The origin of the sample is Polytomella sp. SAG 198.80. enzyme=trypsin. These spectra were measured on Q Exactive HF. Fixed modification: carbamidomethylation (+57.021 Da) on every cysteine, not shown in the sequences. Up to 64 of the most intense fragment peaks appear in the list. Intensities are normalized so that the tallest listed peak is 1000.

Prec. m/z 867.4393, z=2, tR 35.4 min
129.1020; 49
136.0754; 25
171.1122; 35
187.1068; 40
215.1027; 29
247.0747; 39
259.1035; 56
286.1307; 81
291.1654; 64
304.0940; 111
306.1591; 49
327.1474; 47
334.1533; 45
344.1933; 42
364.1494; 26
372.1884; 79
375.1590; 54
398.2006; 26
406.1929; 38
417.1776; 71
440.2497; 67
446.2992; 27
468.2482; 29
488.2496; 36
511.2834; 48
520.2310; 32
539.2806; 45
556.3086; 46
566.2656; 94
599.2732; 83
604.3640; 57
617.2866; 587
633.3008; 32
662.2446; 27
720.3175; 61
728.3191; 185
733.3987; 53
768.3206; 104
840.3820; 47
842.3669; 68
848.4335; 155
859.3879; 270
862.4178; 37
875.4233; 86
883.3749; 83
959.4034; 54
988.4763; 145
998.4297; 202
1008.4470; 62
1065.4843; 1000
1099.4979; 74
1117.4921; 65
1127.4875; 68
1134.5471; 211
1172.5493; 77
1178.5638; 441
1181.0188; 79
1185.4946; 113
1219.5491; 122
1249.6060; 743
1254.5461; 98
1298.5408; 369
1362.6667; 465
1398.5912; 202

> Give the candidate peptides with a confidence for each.
GSNLLAIGCDEGTSVIK (confidence 99%)

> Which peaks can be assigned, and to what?
1065.4843 is y10+, 1249.6060 is y12+, 1362.6667 is y13+, 1178.5638 is y11+, 848.4335 is y8+, 372.1884 is b4+, 1008.4470 is y9+, 604.3640 is y6+, 259.1035 is b3+, 733.3987 is y7+, 129.1020 is y1-H2O+, 556.3086 is b6+, 539.2806 is b6-NH3+, 344.1933 is a4+, 187.1068 is SV internal, 171.1122 is IG internal, 468.2482 is b5-NH3+, 446.2992 is y4+

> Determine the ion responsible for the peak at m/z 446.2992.
m/z 446.2992 represents y4+, namely the last 4 residues (SVIK), charge 1+.